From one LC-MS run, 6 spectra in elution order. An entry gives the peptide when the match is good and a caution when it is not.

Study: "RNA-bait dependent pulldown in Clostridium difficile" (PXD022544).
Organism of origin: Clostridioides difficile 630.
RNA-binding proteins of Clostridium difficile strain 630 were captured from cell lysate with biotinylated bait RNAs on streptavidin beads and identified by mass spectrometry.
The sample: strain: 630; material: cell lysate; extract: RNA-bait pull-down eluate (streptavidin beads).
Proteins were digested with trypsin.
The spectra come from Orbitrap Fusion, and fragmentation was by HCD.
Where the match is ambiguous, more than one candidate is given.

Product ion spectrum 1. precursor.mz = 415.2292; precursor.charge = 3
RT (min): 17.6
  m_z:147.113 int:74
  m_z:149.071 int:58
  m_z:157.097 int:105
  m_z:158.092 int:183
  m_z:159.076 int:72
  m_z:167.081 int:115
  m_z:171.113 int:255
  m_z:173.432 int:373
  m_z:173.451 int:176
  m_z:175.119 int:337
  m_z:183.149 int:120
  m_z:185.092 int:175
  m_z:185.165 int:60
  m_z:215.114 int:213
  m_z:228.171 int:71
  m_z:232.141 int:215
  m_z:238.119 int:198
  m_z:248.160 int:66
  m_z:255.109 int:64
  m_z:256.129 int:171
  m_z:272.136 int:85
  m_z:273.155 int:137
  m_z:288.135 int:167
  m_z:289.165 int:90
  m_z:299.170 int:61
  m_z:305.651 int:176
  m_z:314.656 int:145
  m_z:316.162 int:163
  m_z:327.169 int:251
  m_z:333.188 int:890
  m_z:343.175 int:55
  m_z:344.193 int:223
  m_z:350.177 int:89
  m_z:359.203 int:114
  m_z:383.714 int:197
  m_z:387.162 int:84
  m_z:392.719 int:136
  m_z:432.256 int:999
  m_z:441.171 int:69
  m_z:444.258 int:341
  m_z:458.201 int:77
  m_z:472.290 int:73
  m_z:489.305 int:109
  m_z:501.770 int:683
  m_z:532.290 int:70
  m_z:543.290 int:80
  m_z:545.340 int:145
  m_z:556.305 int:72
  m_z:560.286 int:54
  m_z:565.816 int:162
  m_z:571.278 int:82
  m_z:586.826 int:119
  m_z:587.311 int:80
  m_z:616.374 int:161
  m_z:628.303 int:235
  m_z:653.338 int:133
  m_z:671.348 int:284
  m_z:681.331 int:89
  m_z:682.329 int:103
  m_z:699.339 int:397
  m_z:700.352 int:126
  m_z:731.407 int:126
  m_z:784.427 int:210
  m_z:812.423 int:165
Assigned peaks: 175.119 -> y1; 232.141 -> y2; 333.188 -> y3; 432.256 -> y4; 545.340 -> y5; 616.374 -> y6; 731.407 -> y7; 444.258 -> y8 2+; 501.770 -> y9 2+; 565.816 -> y10 2+; 628.303 -> b5; 314.656 -> b5 2+; 699.339 -> b6; 350.177 -> b6 2+; 812.423 -> b7; 158.092 -> y1-NH3; 215.114 -> y2-NH3; 316.162 -> y3-NH3; 305.651 -> b5-H2O 2+; 681.331 -> b6-H2O; 671.348 -> a6; 784.427 -> a7; 159.076 -> internal TG; 272.136 -> internal DR; 343.175 -> internal RDA; 387.162 -> internal DRD; 458.201 -> internal DRDA
Proposed sequence: [Acetyl]-AKDRDAIVTGR, probability 0.90
PTMs: acetylation on the N-terminus; Explained intensity: 59%; Bonds covered: 10 of 10; From protein: Probable nitronate monooxygenase (fabK, Q18B39); Residues: 212-222

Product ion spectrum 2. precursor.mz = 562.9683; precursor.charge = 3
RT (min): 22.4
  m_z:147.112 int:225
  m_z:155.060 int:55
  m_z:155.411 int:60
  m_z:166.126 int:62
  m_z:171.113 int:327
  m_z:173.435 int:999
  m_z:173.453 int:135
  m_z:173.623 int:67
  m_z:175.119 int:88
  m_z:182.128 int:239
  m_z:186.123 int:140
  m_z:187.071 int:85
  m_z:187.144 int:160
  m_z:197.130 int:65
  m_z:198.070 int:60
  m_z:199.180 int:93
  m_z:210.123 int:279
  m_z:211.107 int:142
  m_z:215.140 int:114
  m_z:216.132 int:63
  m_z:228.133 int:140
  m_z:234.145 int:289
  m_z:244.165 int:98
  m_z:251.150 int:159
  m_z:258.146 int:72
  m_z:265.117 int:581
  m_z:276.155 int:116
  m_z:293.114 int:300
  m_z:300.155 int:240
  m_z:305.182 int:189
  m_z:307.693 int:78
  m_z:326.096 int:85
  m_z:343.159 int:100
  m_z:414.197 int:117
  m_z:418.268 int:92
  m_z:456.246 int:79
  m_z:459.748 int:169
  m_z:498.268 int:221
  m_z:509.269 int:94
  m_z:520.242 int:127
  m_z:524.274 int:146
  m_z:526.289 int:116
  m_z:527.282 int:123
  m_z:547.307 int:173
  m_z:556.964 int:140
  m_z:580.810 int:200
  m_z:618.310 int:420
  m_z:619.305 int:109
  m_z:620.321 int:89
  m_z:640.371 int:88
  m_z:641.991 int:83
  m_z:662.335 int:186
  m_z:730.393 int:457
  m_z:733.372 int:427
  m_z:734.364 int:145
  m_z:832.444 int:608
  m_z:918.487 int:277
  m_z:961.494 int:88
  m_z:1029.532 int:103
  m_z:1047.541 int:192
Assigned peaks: 147.112 -> y1; 234.145 -> y2; 305.182 -> y3; 418.268 -> y4; 547.307 -> y5; 662.335 -> y6; 733.372 -> y7; 918.487 -> y9; 459.748 -> y9 2+; 524.274 -> y10 2+; 580.810 -> y11 2+; 228.133 -> b2; 414.197 -> b4; 527.282 -> b5; 640.371 -> b6; 216.132 -> y2-H2O; 210.123 -> b2-H2O; 211.107 -> b2-NH3; 509.269 -> b5-H2O; 556.964 -> prec-H2O 3+; 300.155 -> internal GEI
Proposed sequence: [Acetyl]-GKGEILEGKADEIASK, probability 0.70 / GK[Acetyl]GEILEGKADEIASK, probability 0.15
The site of the modification is ambiguous.
From protein: Electron transfer flavoprotein small subunit (etfB1, Q188I4); Residues: 235-250

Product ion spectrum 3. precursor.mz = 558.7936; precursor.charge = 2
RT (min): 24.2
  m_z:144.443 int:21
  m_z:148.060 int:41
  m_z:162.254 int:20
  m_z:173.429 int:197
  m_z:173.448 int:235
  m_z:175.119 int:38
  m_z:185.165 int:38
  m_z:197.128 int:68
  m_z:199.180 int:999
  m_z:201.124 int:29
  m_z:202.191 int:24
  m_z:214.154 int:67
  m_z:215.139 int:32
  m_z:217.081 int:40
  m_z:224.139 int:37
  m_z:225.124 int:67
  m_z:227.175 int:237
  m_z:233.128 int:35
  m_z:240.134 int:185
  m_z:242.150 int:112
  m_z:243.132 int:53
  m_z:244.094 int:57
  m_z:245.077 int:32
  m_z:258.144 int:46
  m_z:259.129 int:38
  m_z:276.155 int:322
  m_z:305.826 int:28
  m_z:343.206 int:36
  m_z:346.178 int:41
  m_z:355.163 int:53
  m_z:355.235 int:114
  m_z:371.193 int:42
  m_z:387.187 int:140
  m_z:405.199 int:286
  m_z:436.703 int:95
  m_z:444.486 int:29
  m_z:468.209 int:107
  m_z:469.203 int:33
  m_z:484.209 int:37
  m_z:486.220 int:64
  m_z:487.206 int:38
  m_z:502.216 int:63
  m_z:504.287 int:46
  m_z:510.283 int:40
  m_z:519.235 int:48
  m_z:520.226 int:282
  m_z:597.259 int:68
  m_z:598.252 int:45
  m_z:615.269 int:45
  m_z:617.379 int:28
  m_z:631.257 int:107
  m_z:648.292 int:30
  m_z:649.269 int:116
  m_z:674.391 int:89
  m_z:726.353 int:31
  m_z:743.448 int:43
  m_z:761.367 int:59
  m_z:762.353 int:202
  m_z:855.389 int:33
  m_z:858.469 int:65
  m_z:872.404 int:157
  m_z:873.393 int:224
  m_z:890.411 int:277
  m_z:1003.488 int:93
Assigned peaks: 148.060 -> y1; 276.155 -> y2; 405.199 -> y3; 520.226 -> y4; 649.269 -> y5; 762.353 -> y6; 890.411 -> y7; 1003.488 -> y8; 227.175 -> b2; 355.235 -> b3; 258.144 -> y2-H2O; 259.129 -> y2-NH3; 387.187 -> y3-H2O; 502.216 -> y4-H2O; 631.257 -> y5-H2O; 872.404 -> y7-H2O; 873.393 -> y7-NH3; 436.703 -> y7-H2O 2+; 199.180 -> a2; 214.154 -> internal IQ-CO; 217.081 -> internal EN[Deamidated]-CO; 242.150 -> internal IQ; 245.077 -> internal EN[Deamidated]; 371.193 -> internal QLE; 486.220 -> internal QLEN[Deamidated]; 487.206 -> internal LEN[Deamidated]E
Proposed sequence: IIQLEN[Deamidated]EKE, probability 0.99
PTMs: deamidation on N6; Explained intensity: 66%; Bonds covered: 8 of 8; From protein: Hydrolase (CD630_20080, Q187X6); Residues: 290-298

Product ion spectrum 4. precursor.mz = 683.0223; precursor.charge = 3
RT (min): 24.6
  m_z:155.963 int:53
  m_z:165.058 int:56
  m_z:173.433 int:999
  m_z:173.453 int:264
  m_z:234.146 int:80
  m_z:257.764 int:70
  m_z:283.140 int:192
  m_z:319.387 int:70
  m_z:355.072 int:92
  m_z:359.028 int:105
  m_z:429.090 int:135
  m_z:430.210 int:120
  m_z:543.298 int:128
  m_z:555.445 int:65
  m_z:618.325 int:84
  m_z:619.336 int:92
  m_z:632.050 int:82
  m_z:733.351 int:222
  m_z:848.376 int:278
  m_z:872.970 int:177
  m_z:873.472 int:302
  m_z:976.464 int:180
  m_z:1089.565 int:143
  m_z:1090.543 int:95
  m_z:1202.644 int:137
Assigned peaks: 618.325 -> y5; 733.351 -> y6; 848.376 -> y7; 976.464 -> y8; 1089.565 -> y9; 1202.644 -> y10; 872.970 -> y15 2+; 283.140 -> internal QPG; 430.210 -> internal PGQF; 543.298 -> internal PGQFI; 873.472 -> y15 2+ isotope
Proposed sequence: SSQPGQFIIIKN[Deamidated]DEKGER, probability 0.90
PTMs: deamidation on N12; Explained intensity: 47%; Bonds covered: 7 of 17; From protein: Ferredoxin--NADP(+) reductase subunit alpha (CD630_15360, Q18C55); Residues: 28-45

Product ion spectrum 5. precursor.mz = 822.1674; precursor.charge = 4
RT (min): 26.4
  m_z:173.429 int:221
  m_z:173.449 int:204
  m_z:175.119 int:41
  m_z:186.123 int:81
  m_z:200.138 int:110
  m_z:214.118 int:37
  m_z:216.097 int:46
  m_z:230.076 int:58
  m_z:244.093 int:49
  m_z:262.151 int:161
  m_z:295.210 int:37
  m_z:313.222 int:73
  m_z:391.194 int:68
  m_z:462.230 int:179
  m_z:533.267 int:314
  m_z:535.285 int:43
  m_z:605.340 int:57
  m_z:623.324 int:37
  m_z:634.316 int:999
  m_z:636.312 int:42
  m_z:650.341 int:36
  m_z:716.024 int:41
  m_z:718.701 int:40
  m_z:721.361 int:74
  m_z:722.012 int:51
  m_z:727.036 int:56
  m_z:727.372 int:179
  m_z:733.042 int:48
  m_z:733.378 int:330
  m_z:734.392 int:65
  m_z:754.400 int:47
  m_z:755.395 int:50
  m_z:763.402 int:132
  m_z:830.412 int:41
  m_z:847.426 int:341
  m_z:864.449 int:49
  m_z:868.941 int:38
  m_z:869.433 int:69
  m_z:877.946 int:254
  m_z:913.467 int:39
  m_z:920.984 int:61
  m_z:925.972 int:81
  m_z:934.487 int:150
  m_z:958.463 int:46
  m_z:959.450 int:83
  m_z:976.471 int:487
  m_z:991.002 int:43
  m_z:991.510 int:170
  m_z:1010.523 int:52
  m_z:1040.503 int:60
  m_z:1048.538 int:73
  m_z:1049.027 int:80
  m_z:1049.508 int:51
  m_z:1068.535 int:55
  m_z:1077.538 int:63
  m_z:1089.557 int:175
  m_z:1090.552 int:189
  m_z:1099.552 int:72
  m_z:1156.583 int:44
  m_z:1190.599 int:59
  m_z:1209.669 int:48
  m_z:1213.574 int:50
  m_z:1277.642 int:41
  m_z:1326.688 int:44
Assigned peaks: 175.119 -> y1; 262.151 -> y2; 391.194 -> y3; 462.230 -> y4; 533.267 -> y5; 634.316 -> y6; 733.378 -> y7; 847.426 -> y8; 976.471 -> y9; 1089.557 -> y10; 1190.599 -> y11; 200.138 -> b2; 313.222 -> b3; 1209.669 -> b11; 605.340 -> b11 2+; 763.402 -> b14 2+; 877.946 -> b16 2+; 934.487 -> b17 2+; 623.324 -> b17 3+; 991.510 -> b18 2+; 1048.538 -> b19 2+; 733.042 -> b20 3+; 1326.688 -> b24 2+; 830.412 -> y8-NH3; 958.463 -> y9-H2O; 959.450 -> y9-NH3; 295.210 -> b3-H2O; 754.400 -> b14-H2O 2+; 868.941 -> b16-H2O 2+; 869.433 -> b16-NH3 2+; 925.972 -> b17-NH3 2+; 1090.552 -> b20-NH3 2+; 186.123 -> internal NV-CO; 214.118 -> internal NV; 216.097 -> internal NT; 230.076 -> internal NN[Deamidated]; 244.093 -> internal EN
Proposed sequence: AKLGAQQNRLESTQNN[Deamidated]LNNTLENVTAAESR, probability 0.35 / AKLGAQQNRLESTQN[Deamidated]NLNNTLENVTAAESR, probability 0.30 / AKLGAQQNRLESTQN[Deamidated]NLNNTIENVTAAESR, probability 0.30

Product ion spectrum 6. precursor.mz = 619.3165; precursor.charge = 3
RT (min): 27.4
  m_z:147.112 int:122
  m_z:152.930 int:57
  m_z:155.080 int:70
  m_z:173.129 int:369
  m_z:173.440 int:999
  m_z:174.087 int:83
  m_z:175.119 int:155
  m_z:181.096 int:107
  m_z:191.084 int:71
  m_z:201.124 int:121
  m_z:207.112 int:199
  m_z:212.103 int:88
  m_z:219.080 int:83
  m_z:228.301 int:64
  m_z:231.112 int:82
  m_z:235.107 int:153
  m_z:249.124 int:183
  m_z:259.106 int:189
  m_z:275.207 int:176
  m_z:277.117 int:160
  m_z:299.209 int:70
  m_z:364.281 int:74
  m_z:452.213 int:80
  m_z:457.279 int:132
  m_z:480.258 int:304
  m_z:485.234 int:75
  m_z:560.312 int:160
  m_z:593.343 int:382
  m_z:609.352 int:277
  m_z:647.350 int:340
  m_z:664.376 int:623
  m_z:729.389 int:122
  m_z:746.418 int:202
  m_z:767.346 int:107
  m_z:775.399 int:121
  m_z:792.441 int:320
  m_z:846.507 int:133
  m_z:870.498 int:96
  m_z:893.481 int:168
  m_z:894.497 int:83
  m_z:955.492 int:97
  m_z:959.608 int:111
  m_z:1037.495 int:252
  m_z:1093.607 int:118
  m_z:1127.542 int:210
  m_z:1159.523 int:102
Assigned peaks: 175.119 -> y1; 480.258 -> y4; 593.343 -> y5; 664.376 -> y6; 792.441 -> y7; 955.492 -> y8; 1127.542 -> y10; 259.106 -> b3; 729.389 -> b7; 647.350 -> y6-NH3; 775.399 -> y7-NH3; 249.124 -> b5-H2O 2+; 174.087 -> a2; 231.112 -> a3
Proposed sequence: NSGKQTLN[Deamidated]GYQALSFAR, probability 0.90
PTMs: deamidation on N8; Explained intensity: 39%; Bonds covered: 8 of 16; From protein: Transcriptional regulator, LytR family (CD630_27660, Q183K3); Residues: 190-206